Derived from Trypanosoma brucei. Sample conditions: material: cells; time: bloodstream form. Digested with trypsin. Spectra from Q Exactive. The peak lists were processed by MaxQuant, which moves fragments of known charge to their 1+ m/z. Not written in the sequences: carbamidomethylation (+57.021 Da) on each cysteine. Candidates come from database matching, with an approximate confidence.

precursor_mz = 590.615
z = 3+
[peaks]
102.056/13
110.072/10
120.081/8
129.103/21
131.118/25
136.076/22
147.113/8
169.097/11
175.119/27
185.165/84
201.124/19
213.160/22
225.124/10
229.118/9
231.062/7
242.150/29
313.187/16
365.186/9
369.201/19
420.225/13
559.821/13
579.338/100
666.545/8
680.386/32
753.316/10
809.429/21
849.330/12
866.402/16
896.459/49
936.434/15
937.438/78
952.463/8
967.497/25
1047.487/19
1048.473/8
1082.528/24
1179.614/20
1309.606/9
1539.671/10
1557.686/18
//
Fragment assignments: y1 at 175.119, y3 at 369.201, y5 at 579.338, y6 at 680.386, y7 at 809.429, y8 at 896.459, y9 at 967.497, y10 at 1082.528, y15 at 1557.686, b2 at 213.160, y13-H2O at 1309.606, y15-H2O at 1539.671, a2 at 185.165, internal LD-CO at 201.124, internal LD at 229.118, internal DD at 231.062, imm(E) at 102.056, imm(H) at 110.072
Matches:
1. VLDDSGTDASETPLGHR 99%
Elemental formula: C72H116N22O30; Monoisotopic mass: 1768.8228 Da; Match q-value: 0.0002; From protein: CMP-sialic acid transporter, putative (Tb11.01.8280, Q381D0); Precursor neutral mass: 1768.823 Da; Residues the ladder does not order: V1-L2, D3-T7, P13-L14, G15-H16